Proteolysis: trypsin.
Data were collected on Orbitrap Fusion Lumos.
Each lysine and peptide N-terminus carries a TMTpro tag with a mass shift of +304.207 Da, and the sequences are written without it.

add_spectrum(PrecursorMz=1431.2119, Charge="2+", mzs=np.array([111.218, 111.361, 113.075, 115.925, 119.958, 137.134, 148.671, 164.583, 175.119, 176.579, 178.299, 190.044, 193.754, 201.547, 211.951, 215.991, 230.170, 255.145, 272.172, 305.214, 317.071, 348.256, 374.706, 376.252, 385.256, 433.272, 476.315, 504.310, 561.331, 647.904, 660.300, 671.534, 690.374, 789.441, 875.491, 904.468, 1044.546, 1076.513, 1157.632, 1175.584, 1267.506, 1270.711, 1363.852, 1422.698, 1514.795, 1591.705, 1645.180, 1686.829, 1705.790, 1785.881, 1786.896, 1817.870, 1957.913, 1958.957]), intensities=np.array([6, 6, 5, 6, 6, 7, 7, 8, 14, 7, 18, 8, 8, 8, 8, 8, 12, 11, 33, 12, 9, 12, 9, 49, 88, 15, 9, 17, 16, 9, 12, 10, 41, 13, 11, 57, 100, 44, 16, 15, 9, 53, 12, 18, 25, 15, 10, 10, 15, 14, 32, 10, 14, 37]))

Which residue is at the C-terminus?
Arginine [R].

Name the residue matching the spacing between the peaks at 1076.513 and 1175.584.
The gap comes to 99.071. The residue that fits is valine (V), residue mass 99.068.

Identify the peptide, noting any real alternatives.
AGAGEVN(+0.98)GDVGDEDLLPGYLNDIPR, very strong

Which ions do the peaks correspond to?
y1 175.119, y2-17 255.145, y2 272.172, whole tag 305.214, a1 348.256, b1 376.252, y3 385.256, b2 433.272, a3 476.315, b3 504.310, b4 561.331, PGYLND internal 660.300, b5 690.374, b6 789.441, b7 904.468, y9 1044.546, b9 1076.513, y10 1157.632, b10 1175.584, y11 1270.711, parent-17^2 1422.698, y13 1514.795, b14 1591.705, y15 1686.829, b16 1817.870

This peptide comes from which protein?
Kelch-like protein 41 (Klhl41, A2AUC9), residues 273 to 297.